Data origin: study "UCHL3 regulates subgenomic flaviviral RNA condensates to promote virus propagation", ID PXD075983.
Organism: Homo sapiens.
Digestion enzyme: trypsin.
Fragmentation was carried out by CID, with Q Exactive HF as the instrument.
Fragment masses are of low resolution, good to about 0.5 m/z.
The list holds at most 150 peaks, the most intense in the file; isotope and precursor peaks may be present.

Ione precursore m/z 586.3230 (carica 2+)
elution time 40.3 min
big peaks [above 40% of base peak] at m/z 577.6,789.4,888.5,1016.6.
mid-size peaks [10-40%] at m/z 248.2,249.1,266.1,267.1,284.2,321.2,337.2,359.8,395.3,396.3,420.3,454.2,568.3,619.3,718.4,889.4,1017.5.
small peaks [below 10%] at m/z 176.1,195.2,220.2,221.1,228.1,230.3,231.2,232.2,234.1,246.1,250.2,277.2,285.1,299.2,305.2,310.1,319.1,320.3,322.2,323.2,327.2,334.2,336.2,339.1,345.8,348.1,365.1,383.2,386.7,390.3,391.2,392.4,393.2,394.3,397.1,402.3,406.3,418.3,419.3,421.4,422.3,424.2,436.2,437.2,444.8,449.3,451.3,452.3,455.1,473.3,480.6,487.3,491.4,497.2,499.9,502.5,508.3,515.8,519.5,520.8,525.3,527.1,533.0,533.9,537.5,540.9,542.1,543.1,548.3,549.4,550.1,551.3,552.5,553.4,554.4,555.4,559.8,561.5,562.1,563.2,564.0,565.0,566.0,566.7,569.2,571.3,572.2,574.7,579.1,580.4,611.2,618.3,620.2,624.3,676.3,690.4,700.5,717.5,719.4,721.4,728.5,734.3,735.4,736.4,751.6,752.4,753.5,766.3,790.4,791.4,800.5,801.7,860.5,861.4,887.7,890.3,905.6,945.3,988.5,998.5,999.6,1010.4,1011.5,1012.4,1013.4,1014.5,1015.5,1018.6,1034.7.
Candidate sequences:
1. (tmtpro)-DQAVAVQH (99%)
PTMs: a TMTpro tag on the N-terminus | Formula: C44[13C]7H83N13[15N]2O16 | Explained intensity: 56% | Bonds covered: 7 of 7 | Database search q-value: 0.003 | From protein: DNA-dependent protein kinase catalytic subunit (PRKDC, P78527) | Location: 3509-3516 | Order not shown by the fragments: none
Assignments: 1016.6 (b7); 888.5 (b6); 789.4 (b5); 577.6 (parent-H2O²⁺); 718.4 (b4); 619.3 (b3); 1017.5 (b7 M+1); 267.1 (y2-NH3); 420.3 (b1); 454.2 (y4); 889.4 (b6 M+1); 284.2 (y2); 266.1 (y2-H2O); 383.2 (y3); 553.4 (y5); 790.4 (b5 M+1); 752.4 (y7); 735.4 (y7-NH3); 719.4 (b4 M+1); 548.3 (b2); 860.5 (a6); 421.4 (b1 M+1); 455.1 (y4 M+1); 620.2 (b3 M+1); 549.4 (b2 M+1); 753.5 (y7 M+1); 736.4 (y7-NH3 M+1)